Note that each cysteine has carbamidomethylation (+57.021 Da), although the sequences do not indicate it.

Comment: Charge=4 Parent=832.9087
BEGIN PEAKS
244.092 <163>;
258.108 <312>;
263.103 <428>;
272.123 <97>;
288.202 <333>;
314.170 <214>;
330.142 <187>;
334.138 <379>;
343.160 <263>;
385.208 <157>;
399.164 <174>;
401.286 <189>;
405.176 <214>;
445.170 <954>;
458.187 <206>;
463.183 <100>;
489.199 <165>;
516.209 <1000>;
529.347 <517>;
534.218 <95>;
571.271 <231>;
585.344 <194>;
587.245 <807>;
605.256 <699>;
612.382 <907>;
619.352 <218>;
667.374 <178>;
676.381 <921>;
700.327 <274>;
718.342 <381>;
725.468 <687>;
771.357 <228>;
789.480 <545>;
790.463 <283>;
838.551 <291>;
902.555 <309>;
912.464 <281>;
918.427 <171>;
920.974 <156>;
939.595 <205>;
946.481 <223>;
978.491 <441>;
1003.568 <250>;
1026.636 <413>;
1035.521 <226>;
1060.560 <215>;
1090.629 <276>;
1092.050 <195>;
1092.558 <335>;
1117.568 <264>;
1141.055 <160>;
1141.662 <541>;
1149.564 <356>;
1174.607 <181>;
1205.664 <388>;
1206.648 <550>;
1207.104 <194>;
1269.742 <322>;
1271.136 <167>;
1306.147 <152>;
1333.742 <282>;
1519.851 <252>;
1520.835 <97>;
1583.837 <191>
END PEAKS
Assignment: EAFDAAIAELDNLDQESYKDSTLIM(ox)QLLR, confident, 99%
Modified residues: oxidation on M25 | Monoisotopic mass: 3327.6181 Da | Bonds covered: 18 of 28 | Measured neutral mass: 3327.606 Da
Fragment ions: 288.202 = y2, 401.286 = y3, 529.347 = y4, 676.381 = y5, 902.555 = y7, 1090.629 = y9, 1205.664 = y10, 1333.742 = y11, 667.374 = y11++, 1583.837 = y13, 920.974 = y15++, 978.491 = y16++, 1092.050 = y18++, 1149.564 = y19++, 1306.147 = y22++, 463.183 = b4, 534.218 = b5, 605.256 = b6, 718.342 = b7, 918.427 = b9, 612.382 = y5-CH4SO, 725.468 = y6-CH4SO, 838.551 = y7-CH4SO, 939.595 = y8-CH4SO, 1026.636 = y9-CH4SO, 1141.662 = y10-CH4SO, 1269.742 = y11-CH4SO, 1519.851 = y13-CH4SO, 912.464 = y15-NH3++, 1117.568 = y19-CH4SO++, 1141.055 = y19-NH3++, 330.142 = b3-H2O, 445.170 = b4-H2O, 516.209 = b5-H2O, 587.245 = b6-H2O, 700.327 = b7-H2O, 771.357 = b8-H2O, 244.092 = internal-DQ, 258.108 = internal-QE, 263.103 = internal-FD, 314.170 = internal-IAE, 334.138 = internal-AFD, 343.160 = internal-LDN, 385.208 = internal-AIAE, 405.176 = internal-AFDA, 458.187 = internal-DNLD, 1092.558 = y18++ 13C

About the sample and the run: Species of origin: Mytilus edulis. Experimental condition: material: digestive gland mitochondria; extract: phosphoprotein enrichment; treatment: normoxic control. Digestion was done with trypsin. The experiment used Q Exactive as its mass spectrometer.